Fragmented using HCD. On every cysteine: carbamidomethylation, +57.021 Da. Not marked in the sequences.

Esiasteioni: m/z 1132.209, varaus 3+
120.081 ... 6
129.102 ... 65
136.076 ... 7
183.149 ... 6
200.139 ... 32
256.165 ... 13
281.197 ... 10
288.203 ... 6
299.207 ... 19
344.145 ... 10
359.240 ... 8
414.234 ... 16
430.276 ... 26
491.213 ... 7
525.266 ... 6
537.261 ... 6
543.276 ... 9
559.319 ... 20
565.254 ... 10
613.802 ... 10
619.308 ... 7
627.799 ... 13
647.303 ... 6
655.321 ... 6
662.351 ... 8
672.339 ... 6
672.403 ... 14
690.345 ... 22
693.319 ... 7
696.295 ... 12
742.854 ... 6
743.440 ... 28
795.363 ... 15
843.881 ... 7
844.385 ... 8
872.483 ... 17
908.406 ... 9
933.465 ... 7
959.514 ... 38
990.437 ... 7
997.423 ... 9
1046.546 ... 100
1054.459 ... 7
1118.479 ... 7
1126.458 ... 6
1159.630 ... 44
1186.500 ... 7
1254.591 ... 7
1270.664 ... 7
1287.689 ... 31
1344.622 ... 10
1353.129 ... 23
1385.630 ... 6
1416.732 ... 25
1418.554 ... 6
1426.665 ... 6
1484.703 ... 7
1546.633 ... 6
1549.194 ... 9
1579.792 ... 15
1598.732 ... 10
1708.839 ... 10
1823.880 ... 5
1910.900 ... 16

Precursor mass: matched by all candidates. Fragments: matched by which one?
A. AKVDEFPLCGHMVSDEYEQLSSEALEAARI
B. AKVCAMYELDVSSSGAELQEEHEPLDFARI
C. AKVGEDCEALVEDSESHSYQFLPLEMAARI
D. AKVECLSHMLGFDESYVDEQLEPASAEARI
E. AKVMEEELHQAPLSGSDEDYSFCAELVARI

The peptide is AKVDEFPLCGHMVSDEYEQLSSEALEAARI (A).

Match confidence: high
Peak annotations: y2 at 288.203, y3 at 359.240, y4 at 430.276, y5 at 559.319, y6 at 672.403, y7 at 743.440, y8 at 872.483, y9 at 959.514, y10 at 1046.546, y11 at 1159.630, y12 at 1287.689, y13 at 1416.732, y14 at 1579.792, y15 at 1708.839, y17 at 1910.900, y24 2+ at 1353.129, y25 2+ at 1426.665, b2 at 200.139, b3 at 299.207, b4 at 414.234, b5 at 543.276, b6 at 690.345, b11 at 1254.591, b11 2+ at 627.799, b12 at 1385.630, b12 2+ at 693.319, b13 at 1484.703, b13 2+ at 742.854, b15 2+ at 843.881, b16 2+ at 908.406, b18 2+ at 1054.459, b19 2+ at 1118.479, y12-NH3 at 1270.664, y24-NH3 2+ at 1344.622, b3-H2O at 281.197, b5-H2O at 525.266, b6-H2O at 672.339, a6 at 662.351, int. VDE at 344.145, int. VDEF at 491.213, int. PLCGH at 565.254, int. PLCGHM at 696.295, F immonium at 120.081, Y immonium at 136.076, b15 2+ 13C at 844.385